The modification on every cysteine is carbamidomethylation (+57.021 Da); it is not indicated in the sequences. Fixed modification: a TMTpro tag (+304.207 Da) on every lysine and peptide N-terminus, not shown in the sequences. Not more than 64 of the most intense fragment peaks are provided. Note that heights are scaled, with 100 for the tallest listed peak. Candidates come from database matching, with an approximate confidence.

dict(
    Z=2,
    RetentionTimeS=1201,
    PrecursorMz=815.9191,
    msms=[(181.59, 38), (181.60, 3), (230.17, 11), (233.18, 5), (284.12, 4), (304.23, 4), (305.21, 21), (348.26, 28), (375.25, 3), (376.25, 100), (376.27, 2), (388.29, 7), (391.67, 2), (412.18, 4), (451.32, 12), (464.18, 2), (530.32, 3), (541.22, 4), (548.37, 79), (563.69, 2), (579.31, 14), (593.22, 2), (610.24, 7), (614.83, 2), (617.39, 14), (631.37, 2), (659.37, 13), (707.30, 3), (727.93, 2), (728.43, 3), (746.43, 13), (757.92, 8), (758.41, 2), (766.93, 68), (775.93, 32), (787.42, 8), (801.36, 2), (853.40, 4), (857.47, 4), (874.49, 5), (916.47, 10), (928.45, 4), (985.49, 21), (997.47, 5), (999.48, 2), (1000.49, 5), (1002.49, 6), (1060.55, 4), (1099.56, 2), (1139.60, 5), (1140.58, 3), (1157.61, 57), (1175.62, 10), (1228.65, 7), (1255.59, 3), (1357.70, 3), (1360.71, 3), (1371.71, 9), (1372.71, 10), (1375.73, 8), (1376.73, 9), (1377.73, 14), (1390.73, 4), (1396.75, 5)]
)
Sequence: APGEQES(+79.97)PK
Est. probability: 99%
Mods: phosphorylation on S7
Monoisotopic mass: 1629.8260 Da
Precursor error: -1.5 ppm
Share of listed intensity explained: 65%
Bond coverage: 7 of 8
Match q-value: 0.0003
Protein: Cardiac-enriched FHL2-interacting protein (CEFIP, D3Z1D3)
Protein's organism: Mus musculus
What each peak is:
284.12,internal PGE
305.21,tag ion
348.26,a1
376.25,b1
412.18,internal PGEQ
451.32,y1
530.32,b3
541.22,internal PGEQE
548.37,y2
579.31,y8-H3PO4++
617.39,y3-H3PO4
631.37,a4
659.37,b4
746.43,y4-H3PO4
766.93,precursor-H3PO4++
787.42,b5
874.49,y5-H3PO4
916.47,b6
985.49,b7-H3PO4
1060.55,y7-H3PO4
1157.61,y8-H3PO4
1255.59,y8

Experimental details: The analysed material came from Mus musculus. Conditions of this sample: strain: Collaborative Cross strains (mixed in multiplex); material: heart; treatment: fasted 6 hours; extract: Fe-NTA phosphopeptide enrichment; multiplexed samples: male and female mice of 58 Collaborative Cross strains plus pooled reference. Enzyme: trypsin. Acquired with HCD fragmentation.